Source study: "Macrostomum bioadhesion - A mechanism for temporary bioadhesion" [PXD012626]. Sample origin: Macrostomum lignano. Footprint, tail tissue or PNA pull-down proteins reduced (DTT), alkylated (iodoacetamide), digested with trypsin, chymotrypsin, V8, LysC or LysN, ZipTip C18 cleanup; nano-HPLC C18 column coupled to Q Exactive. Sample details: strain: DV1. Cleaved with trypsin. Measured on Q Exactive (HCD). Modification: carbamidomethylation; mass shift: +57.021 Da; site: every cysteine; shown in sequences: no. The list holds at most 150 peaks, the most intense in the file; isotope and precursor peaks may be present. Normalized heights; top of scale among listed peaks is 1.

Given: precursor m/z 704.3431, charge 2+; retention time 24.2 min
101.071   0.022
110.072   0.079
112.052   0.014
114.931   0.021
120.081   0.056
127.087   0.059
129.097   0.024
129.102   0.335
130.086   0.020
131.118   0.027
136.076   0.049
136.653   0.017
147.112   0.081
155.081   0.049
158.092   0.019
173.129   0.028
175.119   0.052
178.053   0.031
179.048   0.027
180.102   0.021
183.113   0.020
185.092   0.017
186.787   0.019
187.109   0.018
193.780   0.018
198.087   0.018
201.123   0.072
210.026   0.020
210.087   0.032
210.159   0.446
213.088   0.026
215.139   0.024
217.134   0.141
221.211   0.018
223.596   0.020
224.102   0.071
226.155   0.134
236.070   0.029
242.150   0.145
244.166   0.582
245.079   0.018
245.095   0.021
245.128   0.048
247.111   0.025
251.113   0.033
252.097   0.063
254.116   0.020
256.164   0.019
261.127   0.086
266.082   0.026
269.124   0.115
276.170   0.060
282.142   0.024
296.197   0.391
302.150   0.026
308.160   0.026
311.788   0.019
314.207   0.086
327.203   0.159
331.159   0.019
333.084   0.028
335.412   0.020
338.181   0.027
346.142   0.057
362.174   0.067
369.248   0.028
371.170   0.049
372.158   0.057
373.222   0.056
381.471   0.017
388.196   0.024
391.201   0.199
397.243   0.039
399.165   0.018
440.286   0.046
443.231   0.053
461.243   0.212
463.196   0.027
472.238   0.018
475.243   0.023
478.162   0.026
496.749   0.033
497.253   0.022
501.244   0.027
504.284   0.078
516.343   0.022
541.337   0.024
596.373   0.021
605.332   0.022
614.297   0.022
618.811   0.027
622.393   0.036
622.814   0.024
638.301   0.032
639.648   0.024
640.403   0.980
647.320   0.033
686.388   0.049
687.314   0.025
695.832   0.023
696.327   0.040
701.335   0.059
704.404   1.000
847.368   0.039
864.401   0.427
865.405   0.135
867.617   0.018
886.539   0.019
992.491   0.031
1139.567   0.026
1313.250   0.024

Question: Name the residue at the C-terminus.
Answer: Tyrosine, written Y.

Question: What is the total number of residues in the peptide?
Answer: 11 residues.

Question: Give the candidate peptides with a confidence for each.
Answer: NGPFKPEHYRY
Match confidence: 0.99
Other candidates: none found

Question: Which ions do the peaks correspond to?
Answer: y2 (338.18); y3 (501.24); y4 (638.30); y6 (864.40); y7 (992.49); y7(2+) (496.75); y8 (1139.57); y9(2+) (618.81); y10(2+) (647.32); b3 (269.12); y6-17 (847.37); b3-18 (251.11); b3-17 (252.10); b4-17 (399.17); prec-17(2+) (695.83); H immonium (110.07); F immonium (120.08); Y immonium (136.08); y7(2+) M+1 (497.25); y6 M+1 (865.41)

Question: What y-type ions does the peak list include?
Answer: y2, y3, y4, y6, y7, y8, y9 and y10.